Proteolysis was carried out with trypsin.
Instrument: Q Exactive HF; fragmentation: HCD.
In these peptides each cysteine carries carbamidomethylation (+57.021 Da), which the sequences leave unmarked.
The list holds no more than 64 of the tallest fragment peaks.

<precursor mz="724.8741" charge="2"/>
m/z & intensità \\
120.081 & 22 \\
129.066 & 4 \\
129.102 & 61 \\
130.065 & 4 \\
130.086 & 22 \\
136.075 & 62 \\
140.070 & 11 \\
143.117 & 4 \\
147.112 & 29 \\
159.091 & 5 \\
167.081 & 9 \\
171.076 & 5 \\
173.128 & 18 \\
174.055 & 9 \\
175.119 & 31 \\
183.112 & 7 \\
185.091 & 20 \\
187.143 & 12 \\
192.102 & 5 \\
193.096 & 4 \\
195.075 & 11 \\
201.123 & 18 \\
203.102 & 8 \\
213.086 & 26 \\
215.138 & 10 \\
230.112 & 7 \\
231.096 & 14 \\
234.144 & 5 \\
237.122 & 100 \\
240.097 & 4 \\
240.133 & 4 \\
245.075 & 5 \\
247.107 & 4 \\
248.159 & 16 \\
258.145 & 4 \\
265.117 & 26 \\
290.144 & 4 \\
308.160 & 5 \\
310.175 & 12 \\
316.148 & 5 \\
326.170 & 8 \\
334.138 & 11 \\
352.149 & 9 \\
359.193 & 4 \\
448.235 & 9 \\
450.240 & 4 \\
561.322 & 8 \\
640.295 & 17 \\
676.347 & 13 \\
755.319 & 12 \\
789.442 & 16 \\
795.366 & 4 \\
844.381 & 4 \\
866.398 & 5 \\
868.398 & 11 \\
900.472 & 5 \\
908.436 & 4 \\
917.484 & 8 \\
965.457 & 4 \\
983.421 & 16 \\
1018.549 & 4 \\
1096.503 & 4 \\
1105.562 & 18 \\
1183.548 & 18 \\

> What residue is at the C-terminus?
Lysine (K).

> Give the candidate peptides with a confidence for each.
ETLSTQLDLAETK, probability 0.99

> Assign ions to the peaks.
ion	m/z
y1-H2O	129.102
y1-NH3	130.086
y1	147.112
a2	203.102
b2-H2O	213.086
b2	231.096
y2	248.159
b3-H2O	326.170
y3-H2O	359.193
y4	448.235
y8-H2O²⁺	450.240
y5	561.322
y6	676.347
y7	789.442
y8-NH3	900.472
y8	917.484
y9	1018.549
y10	1105.562
Probable second peptide in the scan: TYSLDLDGGSEYK, charge 2, m/z 724.33; its peaks: b2 265.117, y2 310.175, b3 352.149, y7 755.319, y8 868.398, y9 983.421, y10 1096.503, y11 1183.548